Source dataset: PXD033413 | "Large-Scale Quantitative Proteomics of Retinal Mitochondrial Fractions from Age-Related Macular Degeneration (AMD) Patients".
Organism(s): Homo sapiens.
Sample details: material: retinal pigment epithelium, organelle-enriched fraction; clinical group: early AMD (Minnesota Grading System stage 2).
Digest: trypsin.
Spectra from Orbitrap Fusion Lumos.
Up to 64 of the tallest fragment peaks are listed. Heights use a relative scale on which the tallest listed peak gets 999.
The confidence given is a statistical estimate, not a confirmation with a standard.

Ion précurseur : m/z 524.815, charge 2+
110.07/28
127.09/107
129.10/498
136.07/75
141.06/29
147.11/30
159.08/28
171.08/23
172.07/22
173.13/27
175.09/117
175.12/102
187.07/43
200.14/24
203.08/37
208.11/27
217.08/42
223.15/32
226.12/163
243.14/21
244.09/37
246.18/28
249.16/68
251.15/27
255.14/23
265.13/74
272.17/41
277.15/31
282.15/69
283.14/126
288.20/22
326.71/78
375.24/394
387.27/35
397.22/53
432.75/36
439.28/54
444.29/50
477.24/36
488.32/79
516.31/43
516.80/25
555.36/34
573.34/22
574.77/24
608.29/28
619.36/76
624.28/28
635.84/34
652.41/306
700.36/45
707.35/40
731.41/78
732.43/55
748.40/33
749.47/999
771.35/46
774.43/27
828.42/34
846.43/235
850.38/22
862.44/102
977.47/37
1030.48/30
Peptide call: GNKPPGLLPR - 99%
Calculated mass: 1047.6189 Da
Intensity explained: 46%
Bond coverage: 6 of 9
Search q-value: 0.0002
Species: Homo sapiens
Residues whose order the peaks leave open: G1-N2, G6-L8
Fragment matches:
172.07,b2
175.12,y1
243.14,NK internal
255.14,y2-NH3
272.17,y2
282.15,b3-H2O
283.14,b3-NH3
326.71,y6++
375.24,y7++
397.22,b4
439.28,y8++
477.24,b5-NH3
516.31,precursor-NH3++
555.36,y5
652.41,y6
749.47,y7